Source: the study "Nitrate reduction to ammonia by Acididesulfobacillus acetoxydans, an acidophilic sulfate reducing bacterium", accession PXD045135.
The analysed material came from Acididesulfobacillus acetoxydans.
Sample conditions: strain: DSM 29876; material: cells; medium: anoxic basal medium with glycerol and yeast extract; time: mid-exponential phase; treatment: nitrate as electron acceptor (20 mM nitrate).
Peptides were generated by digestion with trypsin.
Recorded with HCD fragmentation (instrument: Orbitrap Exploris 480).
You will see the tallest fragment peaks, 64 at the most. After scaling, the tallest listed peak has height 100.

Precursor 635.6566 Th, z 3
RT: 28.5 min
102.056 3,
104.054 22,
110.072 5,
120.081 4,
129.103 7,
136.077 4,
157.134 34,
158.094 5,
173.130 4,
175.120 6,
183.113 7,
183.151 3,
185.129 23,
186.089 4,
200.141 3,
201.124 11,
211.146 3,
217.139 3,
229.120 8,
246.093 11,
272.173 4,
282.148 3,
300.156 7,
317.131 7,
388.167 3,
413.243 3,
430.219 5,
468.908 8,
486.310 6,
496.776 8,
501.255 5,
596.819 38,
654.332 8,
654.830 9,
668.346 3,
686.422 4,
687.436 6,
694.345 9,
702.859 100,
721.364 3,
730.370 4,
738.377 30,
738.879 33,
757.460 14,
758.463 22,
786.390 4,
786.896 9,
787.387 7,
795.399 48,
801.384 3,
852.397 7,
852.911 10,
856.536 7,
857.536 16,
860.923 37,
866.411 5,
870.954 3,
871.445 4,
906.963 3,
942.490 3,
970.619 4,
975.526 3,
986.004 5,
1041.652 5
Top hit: ALMNAPDAENGFFRVPR (firm)
Molecular formula: C84H129N25O24S
Calculated monoisotopic mass: 1903.9363 Da
Precursor mass error: +6.1 ppm
Intensity explained: 66%
Source protein: Aspartyl/glutamyl-tRNA(Asn/Gln) amidotransferase subunit C (gatC, A0A8S0XCF6)
Protein positions: 87-103
Species: Acididesulfobacillus acetoxydans
Order taken from the database: A1-L2, A8-E9, N10-V15
Annotation: 175.12 is y1, 272.17 is y2, 496.78 is y8++, 596.82 is y10++, 654.33 is y11++, 702.86 is y12++, 738.38 is y13++, 795.40 is y14++, 860.92 is y15++, 185.13 is b2, 430.22 is b4, 501.26 is b5, 158.09 is y1-NH3, 975.53 is y8-NH3, 694.35 is y12-NH3++, 786.39 is y14-H2O++, 157.13 is a2, 186.09 is int NA, 246.09 is int MN, 317.13 is int MNA, 102.06 is immonium E, 104.05 is immonium M, 120.08 is immonium F, 654.83 is y11++ iso1, 738.88 is y13++ iso1
Probable second peptide in the scan: EVALVASIPITR (2+), giving 229.12 is b2, 300.16 is b3, 413.24 is b4, 486.31 is y4, 686.42 is y6, 757.46 is y7, 856.54 is y8